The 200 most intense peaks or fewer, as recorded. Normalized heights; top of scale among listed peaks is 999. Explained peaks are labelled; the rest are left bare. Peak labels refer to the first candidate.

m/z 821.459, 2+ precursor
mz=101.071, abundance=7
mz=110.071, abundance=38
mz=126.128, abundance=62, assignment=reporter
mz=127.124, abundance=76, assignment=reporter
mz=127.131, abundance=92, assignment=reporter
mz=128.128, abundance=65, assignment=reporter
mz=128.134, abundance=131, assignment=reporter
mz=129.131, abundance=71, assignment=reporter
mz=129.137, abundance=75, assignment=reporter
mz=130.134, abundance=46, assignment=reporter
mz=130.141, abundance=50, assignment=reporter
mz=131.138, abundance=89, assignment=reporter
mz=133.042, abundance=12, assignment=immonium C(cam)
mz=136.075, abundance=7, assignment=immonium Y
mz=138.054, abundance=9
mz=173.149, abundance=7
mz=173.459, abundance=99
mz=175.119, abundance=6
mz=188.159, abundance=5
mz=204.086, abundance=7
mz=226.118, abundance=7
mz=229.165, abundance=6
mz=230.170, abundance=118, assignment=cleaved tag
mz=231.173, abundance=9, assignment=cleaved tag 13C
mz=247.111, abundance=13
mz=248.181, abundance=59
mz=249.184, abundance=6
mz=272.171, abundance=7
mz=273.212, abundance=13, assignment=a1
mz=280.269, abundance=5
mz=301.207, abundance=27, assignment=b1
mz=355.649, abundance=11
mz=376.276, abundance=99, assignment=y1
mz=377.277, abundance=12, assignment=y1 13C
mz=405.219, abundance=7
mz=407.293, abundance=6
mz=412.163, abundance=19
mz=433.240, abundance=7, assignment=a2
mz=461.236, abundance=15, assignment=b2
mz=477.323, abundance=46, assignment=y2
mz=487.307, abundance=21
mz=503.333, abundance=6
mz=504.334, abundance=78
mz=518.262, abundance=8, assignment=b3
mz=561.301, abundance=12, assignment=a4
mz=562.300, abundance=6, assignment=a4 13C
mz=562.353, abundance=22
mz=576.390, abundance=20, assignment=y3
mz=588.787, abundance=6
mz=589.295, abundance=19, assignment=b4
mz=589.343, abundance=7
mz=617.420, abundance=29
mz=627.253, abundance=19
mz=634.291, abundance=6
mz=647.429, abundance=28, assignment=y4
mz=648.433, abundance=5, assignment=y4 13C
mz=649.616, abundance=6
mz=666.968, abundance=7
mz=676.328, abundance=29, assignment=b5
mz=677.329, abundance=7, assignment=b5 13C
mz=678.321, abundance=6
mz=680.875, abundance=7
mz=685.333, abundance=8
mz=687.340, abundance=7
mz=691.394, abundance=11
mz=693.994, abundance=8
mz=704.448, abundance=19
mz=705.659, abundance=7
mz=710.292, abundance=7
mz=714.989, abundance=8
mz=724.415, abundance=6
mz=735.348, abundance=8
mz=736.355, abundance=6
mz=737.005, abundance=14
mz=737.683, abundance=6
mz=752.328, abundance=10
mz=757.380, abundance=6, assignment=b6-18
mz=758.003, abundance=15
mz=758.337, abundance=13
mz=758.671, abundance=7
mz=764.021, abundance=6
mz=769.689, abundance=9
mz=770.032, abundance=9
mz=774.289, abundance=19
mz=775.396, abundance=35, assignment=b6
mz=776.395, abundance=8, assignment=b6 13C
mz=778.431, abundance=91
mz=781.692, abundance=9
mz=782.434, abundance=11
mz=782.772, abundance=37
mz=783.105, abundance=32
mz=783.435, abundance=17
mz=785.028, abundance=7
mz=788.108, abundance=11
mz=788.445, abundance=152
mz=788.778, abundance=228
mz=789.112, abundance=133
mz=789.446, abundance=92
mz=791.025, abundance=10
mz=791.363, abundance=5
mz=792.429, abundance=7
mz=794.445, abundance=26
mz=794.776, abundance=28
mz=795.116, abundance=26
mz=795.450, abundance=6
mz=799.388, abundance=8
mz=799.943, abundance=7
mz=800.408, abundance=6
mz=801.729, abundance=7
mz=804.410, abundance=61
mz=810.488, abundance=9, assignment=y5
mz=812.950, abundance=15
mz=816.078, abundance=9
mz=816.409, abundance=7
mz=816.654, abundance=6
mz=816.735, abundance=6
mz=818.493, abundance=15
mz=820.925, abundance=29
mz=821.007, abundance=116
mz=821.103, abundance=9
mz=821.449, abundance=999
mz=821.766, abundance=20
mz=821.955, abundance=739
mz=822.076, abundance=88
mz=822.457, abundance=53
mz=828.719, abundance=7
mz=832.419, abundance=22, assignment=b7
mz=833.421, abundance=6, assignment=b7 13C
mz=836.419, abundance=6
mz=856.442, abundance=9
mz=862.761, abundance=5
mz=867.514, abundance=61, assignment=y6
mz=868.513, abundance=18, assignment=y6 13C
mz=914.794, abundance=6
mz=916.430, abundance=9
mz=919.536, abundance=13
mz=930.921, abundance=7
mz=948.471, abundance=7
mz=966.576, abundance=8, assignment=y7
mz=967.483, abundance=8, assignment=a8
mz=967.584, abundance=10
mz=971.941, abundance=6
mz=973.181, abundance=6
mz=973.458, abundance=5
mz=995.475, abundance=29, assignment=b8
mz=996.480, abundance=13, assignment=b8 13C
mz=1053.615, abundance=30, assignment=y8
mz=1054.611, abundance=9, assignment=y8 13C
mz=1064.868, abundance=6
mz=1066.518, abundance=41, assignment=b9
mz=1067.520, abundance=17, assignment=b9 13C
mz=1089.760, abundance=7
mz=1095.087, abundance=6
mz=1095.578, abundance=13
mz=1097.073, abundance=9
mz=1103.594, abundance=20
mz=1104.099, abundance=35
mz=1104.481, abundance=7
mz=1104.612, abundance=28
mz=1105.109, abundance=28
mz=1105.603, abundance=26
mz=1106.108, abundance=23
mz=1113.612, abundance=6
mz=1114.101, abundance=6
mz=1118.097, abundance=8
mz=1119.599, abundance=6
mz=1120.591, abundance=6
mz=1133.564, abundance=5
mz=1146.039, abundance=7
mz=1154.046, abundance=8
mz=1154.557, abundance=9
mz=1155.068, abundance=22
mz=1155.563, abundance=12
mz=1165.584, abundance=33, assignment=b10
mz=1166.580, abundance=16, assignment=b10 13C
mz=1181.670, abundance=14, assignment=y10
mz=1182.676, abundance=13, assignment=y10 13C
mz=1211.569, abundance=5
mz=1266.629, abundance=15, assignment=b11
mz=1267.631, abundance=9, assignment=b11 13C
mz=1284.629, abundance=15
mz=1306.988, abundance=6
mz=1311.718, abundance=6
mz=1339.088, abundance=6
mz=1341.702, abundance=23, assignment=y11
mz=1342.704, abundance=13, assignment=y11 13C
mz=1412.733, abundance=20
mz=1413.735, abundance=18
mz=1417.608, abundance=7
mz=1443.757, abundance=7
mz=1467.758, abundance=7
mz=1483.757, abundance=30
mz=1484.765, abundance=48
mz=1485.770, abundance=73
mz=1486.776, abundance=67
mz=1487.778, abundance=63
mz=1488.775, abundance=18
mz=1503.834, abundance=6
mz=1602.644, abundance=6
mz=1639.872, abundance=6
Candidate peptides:
#1 (+229.16)-AC(+57.02)GASVGYAVTK(+229.16) 99%
Elemental formula: C66[13C]8H122N16[15N]2O21S
Intensity explained: 27%
Bonds covered: 11 of 11
Precursor neutral mass: 1640.903 Da
Peptide ends: one end was not made by the enzyme

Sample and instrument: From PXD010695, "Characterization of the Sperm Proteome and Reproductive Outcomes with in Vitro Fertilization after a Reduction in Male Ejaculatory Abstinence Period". The sample was prepared from Homo sapiens. Experimental condition: material: sperm from semen; clinical group: normal. Proteins were cut into peptides with trypsin. Fragment spectra were generated by HCD and measured on Orbitrap Fusion.